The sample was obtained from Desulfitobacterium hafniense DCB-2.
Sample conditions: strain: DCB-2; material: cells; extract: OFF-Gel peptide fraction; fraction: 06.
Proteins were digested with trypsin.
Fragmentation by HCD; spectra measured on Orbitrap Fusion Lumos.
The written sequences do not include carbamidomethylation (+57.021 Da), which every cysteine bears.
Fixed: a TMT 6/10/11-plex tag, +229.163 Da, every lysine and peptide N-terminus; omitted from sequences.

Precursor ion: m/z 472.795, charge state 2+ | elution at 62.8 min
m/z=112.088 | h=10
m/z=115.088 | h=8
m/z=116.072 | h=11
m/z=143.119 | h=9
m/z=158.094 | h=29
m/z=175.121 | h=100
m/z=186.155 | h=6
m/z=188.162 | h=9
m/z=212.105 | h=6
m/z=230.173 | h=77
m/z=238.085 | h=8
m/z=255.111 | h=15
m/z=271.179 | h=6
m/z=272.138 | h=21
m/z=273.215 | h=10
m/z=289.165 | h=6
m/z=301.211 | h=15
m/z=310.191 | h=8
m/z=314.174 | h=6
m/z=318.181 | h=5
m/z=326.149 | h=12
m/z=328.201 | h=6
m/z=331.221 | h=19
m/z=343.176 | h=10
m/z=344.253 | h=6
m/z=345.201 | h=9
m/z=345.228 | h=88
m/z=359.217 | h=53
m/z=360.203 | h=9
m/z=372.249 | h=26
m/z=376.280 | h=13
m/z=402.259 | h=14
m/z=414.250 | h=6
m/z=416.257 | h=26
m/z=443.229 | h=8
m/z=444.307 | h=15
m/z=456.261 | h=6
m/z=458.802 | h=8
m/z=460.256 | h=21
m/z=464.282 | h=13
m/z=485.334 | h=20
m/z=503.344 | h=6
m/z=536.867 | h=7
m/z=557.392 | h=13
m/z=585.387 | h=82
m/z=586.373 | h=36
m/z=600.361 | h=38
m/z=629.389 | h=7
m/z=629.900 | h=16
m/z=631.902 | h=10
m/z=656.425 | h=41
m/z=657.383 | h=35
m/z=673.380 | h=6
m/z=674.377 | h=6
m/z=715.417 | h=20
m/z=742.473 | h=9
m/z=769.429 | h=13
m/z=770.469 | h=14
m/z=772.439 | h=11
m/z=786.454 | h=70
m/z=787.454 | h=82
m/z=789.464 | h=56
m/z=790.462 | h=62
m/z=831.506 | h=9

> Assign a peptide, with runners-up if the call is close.
AALN(deam)GIR [secure]

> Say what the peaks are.
175.121 [y1]; 345.228 [y3]; 460.256 [y4]; 301.211 [b1]; 372.249 [b2]; 485.334 [b3]; 600.361 [b4]; 657.383 [b5]; 770.469 [b6]; 158.094 [y1-NH3]; 271.179 [y2-NH3]; 328.201 [y3-NH3]; 443.229 [y4-NH3]; 273.215 [a1]; 344.253 [a2]; 629.389 [a5]; 742.473 [a6]; 464.282 [p-NH3(2+)]; 112.088 [imm R-NH3]; 230.173 [cleaved tag]